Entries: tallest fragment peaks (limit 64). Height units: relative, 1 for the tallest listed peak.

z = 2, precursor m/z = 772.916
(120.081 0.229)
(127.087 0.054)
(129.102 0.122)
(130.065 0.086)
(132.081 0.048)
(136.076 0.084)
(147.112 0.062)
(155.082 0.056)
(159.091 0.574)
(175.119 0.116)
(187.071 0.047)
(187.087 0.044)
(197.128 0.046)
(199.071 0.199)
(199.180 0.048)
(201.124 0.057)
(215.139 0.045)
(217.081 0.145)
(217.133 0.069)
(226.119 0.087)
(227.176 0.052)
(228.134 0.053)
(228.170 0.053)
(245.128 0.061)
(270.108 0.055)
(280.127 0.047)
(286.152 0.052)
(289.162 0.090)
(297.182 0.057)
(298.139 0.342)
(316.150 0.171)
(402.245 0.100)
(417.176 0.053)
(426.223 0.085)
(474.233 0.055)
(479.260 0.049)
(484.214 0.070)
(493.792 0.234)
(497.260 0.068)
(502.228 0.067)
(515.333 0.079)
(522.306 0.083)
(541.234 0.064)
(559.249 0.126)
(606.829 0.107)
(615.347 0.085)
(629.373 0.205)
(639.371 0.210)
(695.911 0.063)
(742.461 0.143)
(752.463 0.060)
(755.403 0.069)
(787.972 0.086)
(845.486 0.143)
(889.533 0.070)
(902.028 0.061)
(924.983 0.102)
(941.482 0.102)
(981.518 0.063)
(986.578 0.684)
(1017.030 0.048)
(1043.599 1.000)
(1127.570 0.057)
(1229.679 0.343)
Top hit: ESVWGPFLNLLNR (firm)
Chemical formula: C72H109N19O19 | Bonds covered: 11 of 12 | Source protein: ATPase V1 complex subunit H C-terminal domain-containing protein (PSYICH_LOCUS10619, A0A9P0D3Q9) | Residues: 134-146 | Organism: Psylliodes chrysocephalus | Neutral mass: 1543.817 Da | Order not fixed by the main ion series: E1-S2
Ion assignments:
immonium F: 120.081
internal-GP-CO: 127.087
internal-GP: 155.082
immonium W: 159.091
y1: 175.119
b2-H2O: 199.071
internal-LL-CO: 199.180
b2: 217.081
internal-PF-CO: 217.133
internal-LL: 227.176
internal-LN: 228.134
internal-PF: 245.128
y2: 289.162
b3-H2O: 298.139
b3: 316.150
y3: 402.245
a4: 474.233
b4-H2O: 484.214
y8²⁺: 493.792
b4: 502.228
y4: 515.333
y9²⁺: 522.306
b5-H2O: 541.234
b5: 559.249
y10-NH3²⁺: 606.829
y10²⁺: 615.347
y5: 629.373
y6: 742.461
y7: 889.533
y8: 986.578
y9: 1043.599
y10: 1229.679

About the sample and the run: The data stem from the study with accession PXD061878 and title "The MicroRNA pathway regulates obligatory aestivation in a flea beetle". The sample derives from Psylliodes chrysocephalus. Sample conditions: material: whole body, adult females (pool of 4). Protein cleavage by trypsin. Spectra from Q Exactive, fragmentation method HCD.